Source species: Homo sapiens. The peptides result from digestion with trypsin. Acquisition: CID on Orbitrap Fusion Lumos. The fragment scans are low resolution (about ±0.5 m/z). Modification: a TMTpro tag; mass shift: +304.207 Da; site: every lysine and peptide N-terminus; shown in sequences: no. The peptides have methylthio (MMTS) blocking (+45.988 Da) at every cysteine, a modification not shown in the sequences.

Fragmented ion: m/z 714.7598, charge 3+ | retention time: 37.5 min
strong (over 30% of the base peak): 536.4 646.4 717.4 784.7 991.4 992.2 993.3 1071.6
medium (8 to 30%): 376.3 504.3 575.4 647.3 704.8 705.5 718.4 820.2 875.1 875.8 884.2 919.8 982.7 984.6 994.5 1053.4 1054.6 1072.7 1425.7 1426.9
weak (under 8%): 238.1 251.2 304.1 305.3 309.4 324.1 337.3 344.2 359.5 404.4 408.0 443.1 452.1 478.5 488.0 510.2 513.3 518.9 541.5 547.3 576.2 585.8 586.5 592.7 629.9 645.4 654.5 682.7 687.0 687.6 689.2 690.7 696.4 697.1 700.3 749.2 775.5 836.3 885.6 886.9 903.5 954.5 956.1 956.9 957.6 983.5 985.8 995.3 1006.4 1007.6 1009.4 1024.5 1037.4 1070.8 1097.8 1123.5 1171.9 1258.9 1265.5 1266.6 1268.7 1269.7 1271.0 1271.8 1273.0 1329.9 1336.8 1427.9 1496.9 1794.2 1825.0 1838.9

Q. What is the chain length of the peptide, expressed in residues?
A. Residues: 16.

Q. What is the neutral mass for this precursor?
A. It is 2141.258 Da, since (m/z − 1.00728) × 3 gives that value.

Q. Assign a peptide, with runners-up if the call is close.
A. AQAAAPASVPAQAPKR
Reliability: 99%

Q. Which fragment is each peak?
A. 1071.6 = y7 or b9, 536.4 = b9++, 646.4 = b4, 717.4 = b5, 784.7 = y13++, 884.2 = y15++, 376.3 = b1, 504.3 = b2, 718.4 = b5 M+1, 984.6 = b15++, 704.8 = y11-H2O++ or y11-NH3++, 820.2 = y14++, 875.1 = y15-H2O++, 575.4 = b3, 1425.7 = y11, 647.3 = b4 M+1, 749.2 = y12++, 1496.9 = y12, 585.8 = y8++, 957.6 = y6-NH3, 954.5 = b8-H2O, 576.2 = b3 M+1

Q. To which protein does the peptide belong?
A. Large ribosomal subunit protein eL29 (RPL29, P47914), residues 135 to 150.

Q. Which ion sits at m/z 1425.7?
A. The ion at m/z 1425.7 is y11, corresponding to the last 11 residues (PASVPAQAPKR), charge 1+.

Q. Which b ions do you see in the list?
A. b1, b2, b3, b4, b5, b9 and b15.